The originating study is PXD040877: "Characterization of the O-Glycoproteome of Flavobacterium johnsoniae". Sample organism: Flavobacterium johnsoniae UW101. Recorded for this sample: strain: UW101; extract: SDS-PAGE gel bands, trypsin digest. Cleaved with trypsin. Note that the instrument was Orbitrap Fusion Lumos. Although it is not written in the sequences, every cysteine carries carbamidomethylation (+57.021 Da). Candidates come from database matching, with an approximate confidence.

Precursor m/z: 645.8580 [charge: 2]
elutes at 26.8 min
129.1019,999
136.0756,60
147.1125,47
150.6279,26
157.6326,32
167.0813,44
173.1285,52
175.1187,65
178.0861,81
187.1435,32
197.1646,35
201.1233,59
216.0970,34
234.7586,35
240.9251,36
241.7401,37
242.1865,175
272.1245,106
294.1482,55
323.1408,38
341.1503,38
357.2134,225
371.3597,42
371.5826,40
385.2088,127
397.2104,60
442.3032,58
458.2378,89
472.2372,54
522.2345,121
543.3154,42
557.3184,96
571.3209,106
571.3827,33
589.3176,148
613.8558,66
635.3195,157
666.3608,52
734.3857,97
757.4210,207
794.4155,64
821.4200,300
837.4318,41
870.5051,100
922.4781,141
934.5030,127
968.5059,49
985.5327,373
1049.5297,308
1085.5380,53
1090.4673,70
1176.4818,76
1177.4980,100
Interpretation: IKDISVINNM(ox)K
Match probability: 0.99
Mods: oxidation on M10
Matched intensity: 66%
Backbone bonds with an ion: 9 of 10
Protein: PKD domain containing protein (Fjoh_0604, A5FMD4)
Position in protein: 318-328
Stretches of unproven order: none
Identified fragments: 147.1125 = y1, 294.1482 = y2, 522.2345 = y4, 635.3195 = y5, 734.3857 = y6, 821.4200 = y7, 934.5030 = y8, 1049.5297 = y9, 589.3176 = y10(2+), 242.1865 = b2, 357.2134 = b3, 129.1019 = y1-18, 458.2378 = y4-64, 571.3209 = y5-64, 757.4210 = y7-64, 870.5051 = y8-64, 985.5327 = y9-64, 557.3184 = y10-64(2+), 613.8558 = p-64(2+)